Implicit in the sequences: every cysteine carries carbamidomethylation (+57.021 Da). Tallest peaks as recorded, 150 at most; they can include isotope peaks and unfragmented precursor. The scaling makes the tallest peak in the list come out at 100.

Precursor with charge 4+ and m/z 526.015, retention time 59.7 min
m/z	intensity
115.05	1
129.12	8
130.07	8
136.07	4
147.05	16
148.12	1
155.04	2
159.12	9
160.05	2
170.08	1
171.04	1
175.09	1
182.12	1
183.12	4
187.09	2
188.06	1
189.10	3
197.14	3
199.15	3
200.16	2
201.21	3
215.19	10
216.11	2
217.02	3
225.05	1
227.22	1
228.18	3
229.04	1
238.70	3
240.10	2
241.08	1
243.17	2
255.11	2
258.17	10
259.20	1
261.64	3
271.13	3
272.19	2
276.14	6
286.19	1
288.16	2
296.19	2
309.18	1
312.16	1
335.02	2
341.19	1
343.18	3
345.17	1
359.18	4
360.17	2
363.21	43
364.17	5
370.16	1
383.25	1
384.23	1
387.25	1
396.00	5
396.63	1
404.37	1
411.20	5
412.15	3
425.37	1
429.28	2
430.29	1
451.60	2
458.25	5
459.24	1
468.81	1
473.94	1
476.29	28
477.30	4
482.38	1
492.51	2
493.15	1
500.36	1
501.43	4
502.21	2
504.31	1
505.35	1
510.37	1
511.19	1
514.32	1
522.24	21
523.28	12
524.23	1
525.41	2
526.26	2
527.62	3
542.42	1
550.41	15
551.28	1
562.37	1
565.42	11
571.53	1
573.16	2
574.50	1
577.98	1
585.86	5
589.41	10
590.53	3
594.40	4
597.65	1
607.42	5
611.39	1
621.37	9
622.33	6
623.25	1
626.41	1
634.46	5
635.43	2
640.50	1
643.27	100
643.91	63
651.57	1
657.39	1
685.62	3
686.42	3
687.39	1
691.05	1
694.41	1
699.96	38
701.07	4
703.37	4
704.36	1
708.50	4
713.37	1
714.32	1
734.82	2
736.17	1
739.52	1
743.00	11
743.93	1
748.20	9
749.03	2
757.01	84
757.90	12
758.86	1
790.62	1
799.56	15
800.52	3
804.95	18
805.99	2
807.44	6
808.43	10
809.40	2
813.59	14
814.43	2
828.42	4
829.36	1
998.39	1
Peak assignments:
* 129.12 = y1-H2O+
* 136.07 = Imm-Y
* 147.05 = y1+
* 238.70 = y4++
* 258.17 = y2-H2O+
* 271.13 = b2-NH3+
* 276.14 = y2+
* 288.16 = b2+
* 359.18 = a3+
* 363.21 = y3+
* 364.17 = y3+ isotope
* 476.29 = y4+
* 477.30 = y4+ isotope
* 585.86 = b9++
* 589.41 = y5+
* 590.53 = y5+ isotope
* 643.27 = b10++
* 699.96 = b11++
* 703.37 = y6+
* 704.36 = y6+ isotope
* 757.01 = b12++
* 799.56 = y7-NH3+
* 800.52 = y7-NH3+ isotope
* 813.59 = b13++
* 828.42 = b6+
* 829.36 = b6+ isotope
Ranked matches:
#1 MRVYYDRDADLNLISEK (0.98)
Elemental formula: C91H145N25O30S
Backbone bonds with an ion: 10 of 16
Protein: Ketol-acid reductoisomerase (ilvC, A0ABU5LRT0)
Observed mass: 2100.031 Da
Residues whose order the peaks leave open: M1-R2, V3-D6, R7-A9

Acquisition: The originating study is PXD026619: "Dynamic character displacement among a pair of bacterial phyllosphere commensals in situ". Organisms in this study: Rhizobium sp. Leaf68 and Sphingomonas sp. Leaf257. Protease for the digest: trypsin. Precursors were fragmented using HCD; instrument: Orbitrap Fusion. Fragment masses are of low resolution, good to about 0.5 m/z.